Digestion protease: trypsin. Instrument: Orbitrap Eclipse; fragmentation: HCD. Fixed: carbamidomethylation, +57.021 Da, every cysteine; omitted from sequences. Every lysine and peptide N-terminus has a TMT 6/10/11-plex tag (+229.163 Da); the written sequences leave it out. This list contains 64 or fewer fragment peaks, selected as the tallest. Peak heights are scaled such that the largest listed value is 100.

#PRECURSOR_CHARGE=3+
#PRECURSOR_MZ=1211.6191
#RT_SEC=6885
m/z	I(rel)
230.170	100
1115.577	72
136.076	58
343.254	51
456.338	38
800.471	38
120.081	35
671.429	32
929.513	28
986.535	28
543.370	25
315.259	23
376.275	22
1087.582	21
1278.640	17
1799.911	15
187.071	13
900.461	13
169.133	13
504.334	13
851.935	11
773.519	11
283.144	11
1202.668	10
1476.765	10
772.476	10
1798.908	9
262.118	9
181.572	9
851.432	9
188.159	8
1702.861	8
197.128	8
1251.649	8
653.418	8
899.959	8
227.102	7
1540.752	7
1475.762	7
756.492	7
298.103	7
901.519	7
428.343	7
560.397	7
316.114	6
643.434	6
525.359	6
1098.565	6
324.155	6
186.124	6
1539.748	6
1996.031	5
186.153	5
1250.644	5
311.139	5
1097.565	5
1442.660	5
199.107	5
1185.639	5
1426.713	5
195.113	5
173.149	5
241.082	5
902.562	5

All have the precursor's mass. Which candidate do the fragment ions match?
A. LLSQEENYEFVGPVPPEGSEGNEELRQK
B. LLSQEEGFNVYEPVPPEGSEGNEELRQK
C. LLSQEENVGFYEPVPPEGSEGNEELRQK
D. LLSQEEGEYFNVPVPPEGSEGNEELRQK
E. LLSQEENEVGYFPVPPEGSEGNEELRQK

LLSQEEGEYFNVPVPPEGSEGNEELRQK, listed as D. b and y ion matches: 15 for A, 17 for B, 15 for C, 19 for D and 15 for E.

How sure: very strong, 99%
Fragment matches: 120.08 is imm F | 136.08 is imm Y | 169.13 is int(VP-CO) | 187.07 is int(EG) | 195.11 is int(PP) | 197.13 is int(VP) | 199.11 is int(PE-CO) | 227.10 is int(PE) | 230.17 is whole tag | 262.12 is int(FN) | 283.14 is int(YF-CO) | 298.10 is int(EEG-H2O) | 311.14 is int(YF) | 315.26 is a(1) | 316.11 is int(EEG) | 324.16 is int(PPE) | 343.25 is b(1) | 376.28 is y(1) | 428.34 is a(2) | 456.34 is b(2) | 504.33 is y(2) | 525.36 is b(3)-H2O | 543.37 is b(3) | 643.43 is a(4) | 653.42 is b(4)-H2O | 671.43 is b(4) | 756.49 is y(4)-NH3 | 772.48 is a(5) | 773.52 is y(4) | 800.47 is b(5) | 851.43 is y(13)^2+ | 851.94 is y(13)^2+ iso1 | 899.96 is y(14)^2+ | 900.46 is y(14)^2+ iso1 | 901.52 is a(6) | 902.56 is y(5) | 929.51 is b(6) | 986.54 is b(7) | 1087.58 is a(8) | 1097.57 is b(8)-H2O | 1098.57 is b(8)-H2O iso1 | 1115.58 is b(8) | 1185.64 is y(8)-NH3 | 1202.67 is y(8) | 1250.64 is y(20)-H2O^2+ | 1278.64 is b(9) | 1475.76 is y(11) | 1476.77 is y(11) iso1 | 1539.75 is b(11) | 1540.75 is b(11) iso1 | 1798.91 is y(14) | 1799.91 is y(14) iso1